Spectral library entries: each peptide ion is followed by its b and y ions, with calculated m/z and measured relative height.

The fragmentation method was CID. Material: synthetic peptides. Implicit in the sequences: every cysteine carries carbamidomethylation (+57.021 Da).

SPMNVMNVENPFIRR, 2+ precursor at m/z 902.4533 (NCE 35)
802.468  100.0 (y6); 858.937  52.0 (y14^2); 1629.788  40.0 (b14)
744.891  38.7 (y12^2); 810.411  38.7 (y13^2); 873.396  30.7 (b8)
774.327  26.7 (b7); 688.425  25.3 (y5); 529.244  21.3 (b5)
815.397  20.0 (b14^2); 430.175  16.0 (b4); 1002.438  16.0 (b9)
687.869  14.7 (y11^2); 1116.481  14.7 (b10); 1030.579  12.0 (y8)
931.511  10.7 (y7); 1275.663  10.7 (y10); 638.335  8.0 (y10^2)
660.284  8.0 (b6); 1144.622  8.0 (y9); 316.133  6.7 (b3)
1488.774  6.7 (y12); 331.220  4.0 (y2); 466.259  4.0 (y7^2)
1473.687  4.0 (b13); 444.304  2.7 (y3); 572.815  2.7 (y9^2)
1360.602  2.7 (b12); 1374.731  2.7 (y11)

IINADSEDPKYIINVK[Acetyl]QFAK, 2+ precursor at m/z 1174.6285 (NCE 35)
1490.873  100.0 (y12); 858.384  24.0 (b8); 911.491  12.0 (y15^2)
876.494  10.0 (y7); 989.578  10.0 (y8); 1102.662  10.0 (y9)
745.940  9.0 (y12^2); 1265.725  9.0 (y10); 1061.544  8.0 (y18^2)
663.382  6.0 (y5); 1246.595  5.0 (b11); 1472.763  5.0 (b13)
527.282  4.0 (b5); 1359.679  4.0 (b12); 1605.900  4.0 (y13)
1685.875  4.0 (b15); 614.314  3.0 (b6); 1004.523  3.0 (y17^2)
1066.057  3.0 (b18^2); 633.366  2.0 (y10^2); 743.357  2.0 (b7)
762.451  2.0 (y6); 1083.532  2.0 (b10); 1101.576  2.0 (b19^2)
1118.086  2.0 (y19^2); 1821.974  2.0 (y15); 412.255  1.0 (b4)
493.277  1.0 (y4); 969.004  1.0 (y16^2); 1393.820  1.0 (y11)
1586.806  1.0 (b14); 1734.943  1.0 (y14); 1855.980  1.0 (b16)
1937.001  1.0 (y16)

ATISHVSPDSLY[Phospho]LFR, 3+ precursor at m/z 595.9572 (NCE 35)
545.752  100.0 (y8^2); 678.301  59.0 (y4); 696.367  41.0 (b7)
439.712  18.0 (y6^2); 554.785  18.0 (b11^2); 807.390  18.0 (y13^2)
676.300  16.0 (b12^2); 322.187  13.0 (y2); 435.271  12.0 (y3)
908.447  10.0 (b9); 396.196  9.0 (y5^2); 732.842  9.0 (b13^2)
589.268  8.0 (y9^2); 750.848  8.0 (y12^2); 498.243  7.0 (b10^2)
510.267  7.0 (b5); 791.385  7.0 (y5); 609.336  6.0 (b6)
878.417  6.0 (y6); 995.479  6.0 (b10); 454.727  5.0 (b9^2)
806.376  4.0 (b14^2); 497.226  3.0 (y7^2); 793.420  3.0 (b8)
339.654  2.0 (y4^2); 348.687  2.0 (b7^2); 397.214  2.0 (b8^2)
993.444  2.0 (y7); 1090.497  2.0 (y8); 175.119  1.0 (y1)
373.208  1.0 (b4); 638.802  1.0 (y10^2); 707.332  1.0 (y11^2)
857.914  1.0 (y14^2)

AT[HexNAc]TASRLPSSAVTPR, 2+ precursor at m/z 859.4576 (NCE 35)
814.442  100.0 (y8); 927.526  53.0 (y9); 588.299  32.0 (b10^2)
1446.743  26.0 (b13); 717.389  16.0 (y7); 791.389  15.0 (b6)
1345.696  15.0 (b12); 904.473  14.0 (b7); 1246.627  9.0 (b11)
543.325  8.0 (y5); 272.172  7.0 (y2); 630.357  7.0 (y6)
373.219  6.0 (y3); 823.939  6.0 (y14^2); 472.288  5.0 (y4)
542.317  5.0 (y10^2); 673.352  4.0 (b12^2); 723.875  4.0 (b13^2)
1543.796  4.0 (b14); 1175.590  3.0 (b10); 464.267  2.0 (y9^2)
585.833  2.0 (y11^2); 772.402  2.0 (b14^2); 1001.526  2.0 (b8)
1083.627  2.0 (y10); 1088.558  2.0 (b9); 621.352  1.0 (y12^2)
623.817  1.0 (b11^2); 635.288  1.0 (b5); 671.875  1.0 (y13^2)

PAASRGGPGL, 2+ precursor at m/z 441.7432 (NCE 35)
714.389  100.0 (y8); 169.097  39.0 (b2); 785.426  38.0 (y9)
376.196  31.0 (b9^2); 643.352  28.0 (y7); 597.310  18.0 (b7)
286.176  16.0 (y3); 240.134  13.0 (b3); 751.385  12.0 (b9)
483.267  11.0 (b5); 393.217  7.0 (y9^2); 327.166  6.0 (b4)
400.219  6.0 (y5); 556.320  6.0 (y6); 343.198  5.0 (y4)
347.685  4.0 (b8^2); 132.102  3.0 (y1); 299.159  3.0 (b7^2)
357.698  2.0 (y8^2); 540.289  2.0 (b6)

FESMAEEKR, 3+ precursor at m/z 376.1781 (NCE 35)
425.708  100.0 (y7^2); 490.229  23.0 (y8^2); 277.118  14.0 (b2)
364.150  4.0 (b3); 216.632  2.0 (y3^2); 303.214  2.0 (y2)
316.672  2.0 (y5^2); 632.336  2.0 (y5)

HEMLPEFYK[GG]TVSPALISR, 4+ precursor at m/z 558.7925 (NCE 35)
328.708  100.0 (y6^2); 488.319  56.0 (y4); 375.235  51.0 (y3)
788.877  47.0 (b12^2); 645.303  43.0 (b9^2); 674.883  43.0 (y11^2)
511.233  42.0 (b4); 737.329  40.0 (b6); 593.351  36.0 (y10^2)
745.361  35.0 (b11^2); 872.922  35.0 (b14^2); 526.254  33.0 (b12^3)
656.409  32.0 (y6); 619.978  29.0 (b15^3); 372.224  26.0 (y7^2)
524.234  26.0 (b8^2); 542.295  26.0 (y13^3); 686.684  25.0 (b17^3)
748.417  22.0 (y12^2); 582.284  20.0 (b14^3); 657.673  20.0 (b16^3)
884.397  20.0 (b7); 262.151  19.0 (y2); 442.702  19.0 (b7^2)
743.441  18.0 (y7); 472.282  15.0 (y9^2); 929.464  13.0 (b15^2)
695.827  11.0 (b10^2); 244.663  10.0 (y4^2); 450.258  10.0 (y11^3)
699.035  10.0 (y17^3); 499.280  9.0 (y12^3); 1047.460  9.0 (b8)
369.168  8.0 (b6^2); 497.243  8.0 (b11^3); 398.149  6.0 (b3)
421.758  6.0 (y8^2); 175.119  5.0 (y1); 304.647  5.0 (b5^2)
430.538  5.0 (b9^3); 464.220  5.0 (b10^3); 574.646  5.0 (y14^3)
812.938  5.0 (y13^2); 395.903  4.0 (y10^3); 608.286  4.0 (b5)
612.340  4.0 (y15^3); 1048.048  4.0 (y17^2); 280.182  3.0 (y5^2)
842.509  3.0 (y8); 861.465  3.0 (y14^2); 199.578  2.0 (b3^2)
256.120  2.0 (b4^2); 267.109  2.0 (b2); 837.403  2.0 (b13^2)
918.007  2.0 (y15^2); 986.006  2.0 (b16^2); 188.121  1.0 (y3^2)
559.356  1.0 (y5)

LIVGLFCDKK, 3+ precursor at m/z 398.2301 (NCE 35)
483.758  100.0 (y8^2); 227.175  13.0 (b2); 540.299  8.0 (y9^2)
275.208  2.0 (y2); 918.475  1.0 (b8)

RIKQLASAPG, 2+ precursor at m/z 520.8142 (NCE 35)
868.536  100.0 (b8); 173.092  36.0 (y2); 483.298  32.0 (b9^2)
434.772  24.0 (b8^2); 710.467  12.0 (b6); 797.499  10.0 (b7)
442.764  8.0 (y9^2); 398.287  7.0 (b3); 244.129  6.0 (y3)
639.430  6.0 (b5); 399.253  5.0 (b7^2); 402.198  3.0 (y5)
270.192  2.0 (b2); 355.737  2.0 (b6^2); 331.161  1.0 (y4)
386.222  1.0 (y8^2); 515.282  1.0 (y6); 643.341  1.0 (y7)
771.436  1.0 (y8)

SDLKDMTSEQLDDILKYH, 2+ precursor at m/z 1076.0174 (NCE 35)
974.988  100.0 (y16^2); 998.483  35.0 (b17^2); 1007.435  28.0 (b9)
1363.605  19.0 (b12); 788.430  18.0 (y6); 1592.762  18.0 (y13)
1360.674  16.0 (y11); 1478.631  14.0 (b13); 1461.722  13.0 (y12)
673.403  10.0 (y5); 1704.800  10.0 (b15); 1707.789  10.0 (y14)
1832.895  10.0 (b16); 1016.541  8.0 (y8); 559.272  7.0 (b5)
560.319  7.0 (y4); 903.457  7.0 (y7); 1032.501  7.0 (y17^2)
1591.716  7.0 (b14); 447.235  6.0 (y3); 918.446  6.0 (y15^2)
1144.600  6.0 (y9); 1273.642  6.0 (y10); 690.313  5.0 (b6)
1248.578  5.0 (b11); 1995.958  5.0 (b17); 791.360  4.0 (b7)
854.398  4.0 (y14^2); 1135.494  4.0 (b10); 319.140  3.0 (y2)
796.885  3.0 (y13^2); 878.392  3.0 (b8); 916.951  2.0 (b16^2)

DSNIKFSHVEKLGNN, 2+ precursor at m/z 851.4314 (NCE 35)
793.918  100.0 (y14^2); 785.405  42.5 (b14^2); 1144.575  23.0 (y10)
636.838  20.7 (y11^2); 750.402  20.7 (y13^2); 792.389  20.7 (b7)
728.383  18.4 (b13^2); 674.347  12.6 (y6); 1028.516  12.6 (b9)
545.304  10.3 (y5); 705.357  10.3 (b6); 997.506  10.3 (y9)
643.330  9.2 (b11^2); 1157.559  9.2 (b10); 1272.670  9.2 (y11)
1398.738  9.2 (b12); 693.380  8.0 (y12^2); 417.209  6.9 (y4)
910.474  6.9 (y8); 317.109  4.6 (b3); 430.193  4.6 (b4)
572.791  4.6 (y10^2); 773.415  4.6 (y7); 465.227  1.1 (b8^2)
514.762  1.1 (b9^2); 699.872  1.1 (b12^2); 1455.759  1.1 (b13)

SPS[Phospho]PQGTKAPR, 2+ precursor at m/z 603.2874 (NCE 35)
511.245  100.0 (y9^2); 427.746  94.0 (y8^2); 854.484  20.0 (y8)
471.304  9.0 (y4); 272.172  7.0 (y2); 629.373  7.0 (y6)
379.219  6.0 (y7^2); 559.771  6.0 (y10^2); 185.092  5.0 (b2)
577.202  5.0 (b5); 343.209  4.0 (y3); 572.352  4.0 (y5)
934.403  4.0 (b9); 352.090  2.0 (b3); 863.366  2.0 (b8)
175.119  1.0 (y1); 634.223  1.0 (b6)

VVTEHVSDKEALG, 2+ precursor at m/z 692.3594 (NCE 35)
654.843  100.0 (b12^2); 598.301  37.0 (b11^2); 665.362  22.0 (b6)
593.291  21.0 (y11^2); 867.421  17.0 (b8); 719.357  16.0 (y7)
562.783  14.0 (b10^2); 566.293  10.0 (b5); 955.484  9.0 (y9)
752.394  8.0 (b7); 818.425  8.0 (y8); 632.325  7.0 (y6)
1195.595  7.0 (b11); 478.246  6.0 (y9^2); 517.298  5.0 (y5)
995.516  5.0 (b9); 642.825  3.0 (y12^2); 1124.558  3.0 (b10)
1185.575  3.0 (y11); 542.767  2.0 (y10^2); 300.192  1.0 (b3)
429.234  1.0 (b4); 498.261  1.0 (b9^2); 1084.527  1.0 (y10)

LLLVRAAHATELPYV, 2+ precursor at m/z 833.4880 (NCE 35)
1288.774  100.0 (b12); 774.948  46.0 (b14^2); 378.202  41.0 (y3)
644.890  41.0 (b12^2); 588.348  22.0 (b11^2); 1175.690  20.0 (b11)
693.417  19.0 (b13^2); 945.599  19.0 (b9); 874.562  18.0 (b8)
737.503  15.0 (b7); 929.473  11.0 (y8); 491.286  8.0 (y4)
1046.647  8.0 (b10); 792.414  6.0 (y7); 721.377  5.0 (y6)
281.150  4.0 (y2); 523.827  4.0 (b10^2); 595.429  3.0 (b5)
666.466  3.0 (b6); 720.404  3.0 (y13^2); 776.946  3.0 (y14^2)
473.303  2.0 (b9^2); 1227.648  2.0 (y11); 663.862  1.0 (y12^2)
1071.547  1.0 (y10)